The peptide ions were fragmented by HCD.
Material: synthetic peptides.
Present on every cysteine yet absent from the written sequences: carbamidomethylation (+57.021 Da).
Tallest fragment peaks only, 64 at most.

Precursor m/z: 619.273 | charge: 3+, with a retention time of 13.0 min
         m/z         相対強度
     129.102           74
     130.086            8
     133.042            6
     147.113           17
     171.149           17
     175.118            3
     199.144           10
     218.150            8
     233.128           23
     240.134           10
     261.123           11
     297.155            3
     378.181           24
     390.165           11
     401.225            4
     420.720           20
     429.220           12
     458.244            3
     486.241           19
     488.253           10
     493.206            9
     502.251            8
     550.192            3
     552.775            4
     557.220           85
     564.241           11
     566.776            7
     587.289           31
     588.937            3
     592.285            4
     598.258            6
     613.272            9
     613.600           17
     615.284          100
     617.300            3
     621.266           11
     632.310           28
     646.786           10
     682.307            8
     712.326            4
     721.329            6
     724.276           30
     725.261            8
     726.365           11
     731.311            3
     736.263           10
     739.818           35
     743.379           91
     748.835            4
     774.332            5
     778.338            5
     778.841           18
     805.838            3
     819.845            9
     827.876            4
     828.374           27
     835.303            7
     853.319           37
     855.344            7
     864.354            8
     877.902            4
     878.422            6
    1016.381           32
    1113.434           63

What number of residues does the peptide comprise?
A total of 17 residues.

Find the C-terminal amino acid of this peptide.
Lysine, written K.

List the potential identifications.
RGSGAGEKPYECADCAK 99%

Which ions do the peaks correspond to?
147.113: y1, 218.150: y2, 378.181: y3, 493.206: y4, 564.241: y5, 724.276: y6, 853.319: y7, 1016.381: y8, 1113.434: y9, 557.220: y9++, 621.266: y10++, 429.220: b5, 486.241: b6, 615.284: b7, 743.379: b8, 420.720: b9++, 502.251: b10++, 566.776: b11++, 646.786: b12++, 682.307: b13++, 739.818: b14++, 129.102: y1-H2O, 130.086: y1-NH3, 835.303: y7-H2O, 598.258: b7-NH3, 731.311: b14-NH3++, 401.225: a5, 458.244: a6, 587.289: a7, 613.272: precursor-H2O+++, 613.600: precursor-NH3+++, 233.128: int PY-CO, 261.123: int PY, 390.165: int PYE, 550.192: int PYEC, 736.263: int PYECAD, 133.042: Imm-C(cam)

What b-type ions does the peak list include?
b5, b6, b7, b8, b9, b10, b11, b12, b13 and b14.

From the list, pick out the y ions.
y1, y2, y3, y4, y5, y6, y7, y8, y9 and y10.

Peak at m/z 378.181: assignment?
Ion y3 is the peak at m/z 378.181: the last 3 residues (CAK), charge 1+.